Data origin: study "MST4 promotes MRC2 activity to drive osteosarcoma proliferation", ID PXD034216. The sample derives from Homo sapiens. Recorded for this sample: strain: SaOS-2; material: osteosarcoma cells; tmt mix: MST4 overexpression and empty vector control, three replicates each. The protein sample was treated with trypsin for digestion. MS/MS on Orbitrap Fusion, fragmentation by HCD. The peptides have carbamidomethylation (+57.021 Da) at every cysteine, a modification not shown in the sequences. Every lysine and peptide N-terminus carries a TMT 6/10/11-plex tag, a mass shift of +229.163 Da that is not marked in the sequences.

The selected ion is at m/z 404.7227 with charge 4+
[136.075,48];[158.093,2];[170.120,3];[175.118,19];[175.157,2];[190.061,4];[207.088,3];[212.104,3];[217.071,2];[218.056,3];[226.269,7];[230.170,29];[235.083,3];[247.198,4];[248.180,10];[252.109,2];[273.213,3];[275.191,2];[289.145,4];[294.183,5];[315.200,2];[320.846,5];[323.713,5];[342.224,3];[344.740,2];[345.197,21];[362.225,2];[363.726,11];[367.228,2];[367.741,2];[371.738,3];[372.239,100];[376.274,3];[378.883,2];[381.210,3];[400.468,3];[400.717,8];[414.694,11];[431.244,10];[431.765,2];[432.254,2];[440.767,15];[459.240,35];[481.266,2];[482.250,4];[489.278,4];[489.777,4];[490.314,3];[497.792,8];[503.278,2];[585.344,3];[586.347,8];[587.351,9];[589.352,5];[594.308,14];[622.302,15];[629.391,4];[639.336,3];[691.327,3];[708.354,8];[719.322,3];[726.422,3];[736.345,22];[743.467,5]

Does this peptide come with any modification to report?
Negative.

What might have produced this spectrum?
DNYNHPNKR
Estimated probability: 0.99

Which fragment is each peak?
y1+ at 175.118; y3++ at 323.713; y4+ at 743.467; y4++ at 372.239; y5++ at 440.767; y5+++ at 294.183; y6++ at 497.792; b1+ at 345.197; b2+ at 459.240; b3+ at 622.302; b4+ at 736.345; y1-NH3+ at 158.093; y3-NH3+ at 629.391; y3-NH3++ at 315.200; y4-NH3++ at 363.726; y5-NH3++ at 432.254; y6-NH3++ at 489.278; b4-NH3+ at 719.322; a2+ at 431.244; a3+ at 594.308; a4+ at 708.354; p-NH3++++ at 400.468; int. PN at 212.104; int. NH at 252.109; imm. Y at 136.075; intact tag at 230.170; y6-NH3++ M+1 at 489.777

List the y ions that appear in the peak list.
y1, y3, y4, y5 and y6.

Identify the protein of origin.
Chromodomain-helicase-DNA-binding protein 2 (CHD2, O14647), residues 1622 to 1630.